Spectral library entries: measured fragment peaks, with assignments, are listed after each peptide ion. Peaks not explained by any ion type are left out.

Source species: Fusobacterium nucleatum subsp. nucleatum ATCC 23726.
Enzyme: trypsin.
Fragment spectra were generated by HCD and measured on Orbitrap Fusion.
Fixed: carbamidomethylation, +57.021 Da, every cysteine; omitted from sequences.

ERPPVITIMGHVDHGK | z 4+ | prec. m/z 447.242
147.113 25 y1
169.134 19 internal-PV-CO
186.124 11 y2-H2O
187.144 100 internal-IT-CO
195.088 22 internal-GH
197.129 13 internal-PV
204.135 17 y2
215.139 29 internal-IT
253.094 12 internal-DH
268.141 17 b2-H2O
269.125 35 b2-NH3
286.152 50 b2
326.129 17 internal-MGH
341.194 41 y3
346.678 16 y6++
352.162 11 internal-HVD
365.194 37 b3-H2O
375.189 13 y7++
383.205 92 b3
409.184 14 internal-GHVD
440.710 25 y8++
456.221 24 y4
551.332 94 a5
555.290 22 y5
561.316 12 b5-H2O
579.327 92 b5
664.416 12 a6
692.349 12 y6
692.412 12 b6
749.371 39 y7
880.412 44 y8
How sure: 99%

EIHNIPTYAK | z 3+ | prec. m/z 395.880
110.071 76 imm H
129.102 57 y1-H2O
130.086 37 y1-NH3
136.076 56 imm Y
147.113 61 y1
171.113 14 internal-PT-CO
181.097 26 internal-PT-H2O
199.108 22 internal-PT
200.140 24 y2-H2O
215.139 13 a2
218.150 62 y2
224.115 9 internal-HN-CO
237.124 35 internal-TY-CO
238.617 10 b4-H2O++
247.108 15 internal-TY-H2O
252.110 63 internal-HN
265.119 17 internal-TY
362.183 92 b3-H2O
365.194 14 internal-IHN
380.194 43 b3
381.214 30 y3
476.226 100 b4-H2O
482.262 27 y4
494.237 20 b4
579.315 18 y5
589.311 12 b5-H2O
How sure: 99%

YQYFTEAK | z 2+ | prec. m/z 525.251
120.081 5 imm F
129.102 11 y1-H2O
130.086 9 y1-NH3
136.076 100 imm Y
147.113 18 y1
218.150 13 y2
231.098 4 internal-TE
275.103 5 b2-NH3
283.145 5 internal-YF-CO
292.130 9 b2
302.135 4 internal-TEA
311.140 5 internal-YF
329.183 6 y3-H2O
347.193 4 y3
394.177 4 internal-YFT-H2O
412.187 3 internal-YFT
448.241 11 y4
595.310 7 y5
758.373 12 y6
869.406 5 y7-NH3
How sure: 99%

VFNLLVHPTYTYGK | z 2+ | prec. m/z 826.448
136.076 40 imm Y
147.113 30 y1
199.108 17 internal-PT
200.140 23 internal-NL-CO
204.135 38 y2
219.150 44 a2
228.135 37 internal-NL
235.119 16 internal-HP
247.145 39 b2
262.119 36 internal-FN
341.219 22 internal-NLL
361.188 73 b3
367.199 25 y3
375.204 22 internal-FNL
468.247 19 y4
474.272 26 b4
488.286 16 internal-FNLL
587.357 15 b5
631.311 16 y5
732.358 14 y6
829.412 100 y7
948.460 24 y8-H2O
966.470 26 y8
1065.539 17 y9
1178.620 16 y10
How sure: 99%